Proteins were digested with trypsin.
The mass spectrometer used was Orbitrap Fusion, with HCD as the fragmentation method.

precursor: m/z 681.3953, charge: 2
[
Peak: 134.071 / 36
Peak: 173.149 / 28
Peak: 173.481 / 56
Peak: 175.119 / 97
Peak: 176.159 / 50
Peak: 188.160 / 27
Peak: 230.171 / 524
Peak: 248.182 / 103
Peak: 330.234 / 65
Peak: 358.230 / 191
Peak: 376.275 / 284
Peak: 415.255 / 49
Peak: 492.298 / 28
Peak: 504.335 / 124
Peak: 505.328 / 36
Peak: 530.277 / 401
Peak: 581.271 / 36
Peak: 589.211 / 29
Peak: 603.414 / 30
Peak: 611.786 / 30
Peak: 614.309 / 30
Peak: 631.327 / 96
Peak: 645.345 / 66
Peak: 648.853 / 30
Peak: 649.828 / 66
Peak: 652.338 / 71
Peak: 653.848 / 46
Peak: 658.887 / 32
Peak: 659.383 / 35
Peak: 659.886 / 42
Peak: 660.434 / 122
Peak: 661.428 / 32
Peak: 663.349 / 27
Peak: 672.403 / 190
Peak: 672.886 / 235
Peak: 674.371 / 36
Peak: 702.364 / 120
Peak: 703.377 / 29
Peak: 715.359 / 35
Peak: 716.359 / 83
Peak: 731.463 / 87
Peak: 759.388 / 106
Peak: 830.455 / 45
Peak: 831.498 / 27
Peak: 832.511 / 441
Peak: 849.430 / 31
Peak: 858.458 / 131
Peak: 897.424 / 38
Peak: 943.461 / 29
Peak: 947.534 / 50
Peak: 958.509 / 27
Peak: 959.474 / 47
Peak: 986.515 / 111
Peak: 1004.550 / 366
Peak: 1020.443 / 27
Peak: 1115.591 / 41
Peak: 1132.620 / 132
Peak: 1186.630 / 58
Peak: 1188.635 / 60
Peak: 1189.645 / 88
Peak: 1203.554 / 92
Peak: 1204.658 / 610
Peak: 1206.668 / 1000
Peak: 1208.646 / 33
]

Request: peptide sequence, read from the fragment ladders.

Neutral precursor mass: 1360.776 Da, from m/z 681.3953 at charge 2+.

Starting from water plus a proton (19.018), the y series reads from the C-terminus:
y1 376.275: +357.257 = K(+229.16)
y2 504.335: +128.060 = Q
y3 603.414: +99.079 = V
y4 660.434: +57.020 = G
y5 731.463: +71.029 = A
y6 832.511: +101.048 = T
y7 947.534: +115.023 = D
y8 1004.550: +57.016 = G
Difference between MH+ and the last y ion: 357.23 = Q with the terminal +229.16

b ions, from the N-terminus, starting at a proton (1.007):
b1 358.230: +357.223 = Q with the terminal +229.16
b2 415.255: +57.025 = G
b3 530.277: +115.022 = D
b4 631.327: +101.050 = T
b5 702.364: +71.037 = A
b6 759.388: +57.024 = G
b7 858.458: +99.070 = V
b8 986.515: +128.057 = Q
(MH+ - H2O) less the final b ion: 357.26 = K(+229.16)

The matched peptide is (tmt)-QGDTAGVQK(tmt), calculated mass 1360.772 Da.

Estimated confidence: confident, 99%
Marked peaks: tag ion 230.171 | a1 330.234 | b1 358.230 | y1 376.275 | b2 415.255 | y2 504.335 | b3 530.277 | y3 603.414 | b4-NH3 614.309 | b4 631.327 | y4 660.434 | precursor-NH3++ 672.886 | a5 674.371 | b5 702.364 | y5 731.463 | b6 759.388 | a7 830.455 | y6 832.511 | b7 858.458 | y7 947.534 | b8 986.515 | y8 1004.550